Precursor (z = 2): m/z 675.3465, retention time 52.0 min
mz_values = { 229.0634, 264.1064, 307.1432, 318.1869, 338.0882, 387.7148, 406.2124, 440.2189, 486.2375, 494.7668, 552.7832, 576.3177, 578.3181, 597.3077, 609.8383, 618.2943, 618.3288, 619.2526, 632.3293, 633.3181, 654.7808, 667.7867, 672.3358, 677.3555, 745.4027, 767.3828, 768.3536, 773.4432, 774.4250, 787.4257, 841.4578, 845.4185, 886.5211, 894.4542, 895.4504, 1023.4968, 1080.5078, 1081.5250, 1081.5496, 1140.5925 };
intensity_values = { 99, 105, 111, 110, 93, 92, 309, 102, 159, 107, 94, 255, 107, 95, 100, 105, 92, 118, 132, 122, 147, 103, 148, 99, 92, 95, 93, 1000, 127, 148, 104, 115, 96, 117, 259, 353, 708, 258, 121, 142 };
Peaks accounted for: [(307.1432, "y2"), (406.2124, "y3"), (576.3177, "y5"), (894.4542, "y8"), (1023.4968, "y9"), (1080.5078, "y10"), (597.3077, "y11²⁺")]
What it could be:
1. GVIGEGNFGIVC(cam)K: firm, 99%
Chemical formula: C59H96N16O18S | Monoisotopic mass: 1348.6809 Da | Error: -1.8 ppm | Matched intensity: 29% | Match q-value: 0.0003 | Precursor neutral mass: 1348.678 Da | Order taken from the database: G1-V2, G6-F8, G9-I10, C12-K13

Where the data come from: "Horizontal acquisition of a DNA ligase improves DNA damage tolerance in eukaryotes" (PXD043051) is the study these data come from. The sample was sourced from Adineta vaga. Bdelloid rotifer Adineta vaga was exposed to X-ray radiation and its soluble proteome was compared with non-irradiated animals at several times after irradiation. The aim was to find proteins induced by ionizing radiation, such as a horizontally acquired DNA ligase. The peptides result from digestion with trypsin. Source instrument: timsTOF Pro.